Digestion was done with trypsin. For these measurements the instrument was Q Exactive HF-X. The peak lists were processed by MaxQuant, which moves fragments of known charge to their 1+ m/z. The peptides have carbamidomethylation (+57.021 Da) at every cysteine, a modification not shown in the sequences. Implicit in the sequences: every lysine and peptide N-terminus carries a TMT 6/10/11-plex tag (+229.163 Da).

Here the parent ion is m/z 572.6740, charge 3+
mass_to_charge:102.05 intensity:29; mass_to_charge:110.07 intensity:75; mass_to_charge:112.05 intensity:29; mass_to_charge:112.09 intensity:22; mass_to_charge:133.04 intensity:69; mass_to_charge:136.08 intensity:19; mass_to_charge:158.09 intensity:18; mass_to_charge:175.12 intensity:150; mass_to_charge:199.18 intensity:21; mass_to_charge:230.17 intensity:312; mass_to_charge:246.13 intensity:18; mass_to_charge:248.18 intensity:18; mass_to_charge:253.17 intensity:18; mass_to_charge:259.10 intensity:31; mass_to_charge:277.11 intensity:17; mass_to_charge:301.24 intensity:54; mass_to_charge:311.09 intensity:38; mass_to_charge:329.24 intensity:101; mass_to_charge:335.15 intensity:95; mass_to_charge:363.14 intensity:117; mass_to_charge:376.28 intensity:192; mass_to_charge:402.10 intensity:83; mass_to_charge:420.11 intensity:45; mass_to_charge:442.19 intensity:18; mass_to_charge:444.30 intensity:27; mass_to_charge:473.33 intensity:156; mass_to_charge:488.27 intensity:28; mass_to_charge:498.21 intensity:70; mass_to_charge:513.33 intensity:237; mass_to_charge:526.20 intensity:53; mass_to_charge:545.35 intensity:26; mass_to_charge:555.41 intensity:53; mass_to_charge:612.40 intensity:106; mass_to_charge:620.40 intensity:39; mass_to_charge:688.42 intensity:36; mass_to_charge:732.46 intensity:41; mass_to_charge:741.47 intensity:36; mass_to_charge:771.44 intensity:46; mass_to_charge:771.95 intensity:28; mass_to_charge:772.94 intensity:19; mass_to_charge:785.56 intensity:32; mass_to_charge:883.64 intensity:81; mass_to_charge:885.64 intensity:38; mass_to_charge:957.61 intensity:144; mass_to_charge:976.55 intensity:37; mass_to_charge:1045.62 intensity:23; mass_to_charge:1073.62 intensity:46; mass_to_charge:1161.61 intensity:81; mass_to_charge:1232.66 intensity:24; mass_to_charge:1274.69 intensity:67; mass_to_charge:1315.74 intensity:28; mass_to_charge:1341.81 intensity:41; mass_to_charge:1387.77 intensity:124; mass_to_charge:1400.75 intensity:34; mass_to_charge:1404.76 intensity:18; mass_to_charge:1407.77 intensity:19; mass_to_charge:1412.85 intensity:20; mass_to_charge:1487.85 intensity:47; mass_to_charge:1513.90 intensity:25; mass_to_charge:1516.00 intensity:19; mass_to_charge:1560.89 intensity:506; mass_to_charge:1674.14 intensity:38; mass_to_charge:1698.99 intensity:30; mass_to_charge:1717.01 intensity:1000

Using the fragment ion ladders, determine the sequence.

The neutral mass of the precursor (m/z 572.6740, 3+) is 1715.000 Da.

y ladder from the C-terminus, baseline water + proton = 19.018:
y1 175.12: +156.10 = R
y(n) 732.46: +557.34 = a gap, left open
y(n) 1161.61: +429.15 = a gap, left open
y(n) 1274.69: +113.08 = L/I
y(n) 1387.77: +113.08 = L/I
End of the y ladder to MH+: 328.24 = V with the terminal +229.16

b series, reading in from the N-terminus, initial value a proton (1.007):
b1 329.24: +328.23 = V with the terminal +229.16
b3 555.41: +226.17 = tentatively L/I + L/I
b(n) 741.47: +186.06 = a gap (could be W, or A + D, or E + G, in either order)
b(n) 1341.81: +600.34 = a gap, left open
b(n) 1412.85: +71.04 = A
From the last b ion to the whole peptide (MH+ - H2O): 285.15 = a gap (could be E + R, or V + W, in either order)

From b 741.47, y 732.46 and the neutral mass: 243.08 = a gap (could be D + Q, or E + N, or G + W, in either order)
From b 1341.81, y 732.46 and the neutral mass: 357.26 = K(+229.16)
From b 1412.85, y 175.12 and the neutral mass: 129.04 = E

What the steps support is VLL(186.06 Da)(243.08 Da)KAER; they leave the rest open. Any L could be I.

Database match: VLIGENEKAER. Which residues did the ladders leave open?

GE accounts for the 186.06 gap (calc. 186.064).
NE accounts for the 243.08 gap (calc. 243.086).
Total: 1714.998 Da calculated, 1715.000 Da from the precursor.

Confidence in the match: almost certain, 99%
Ions assigned: 102.05 (E immonium), 112.09 (R-17 immonium), 158.09 (y1-17), 175.12 (y1), 230.17 (tag ion), 301.24 (a1), 329.24 (b1), 488.27 (y6^2), 555.41 (b3), 732.46 (y4), 741.47 (b5), 1161.61 (y8), 1274.69 (y9), 1341.81 (b8), 1387.77 (y10), 1412.85 (b9)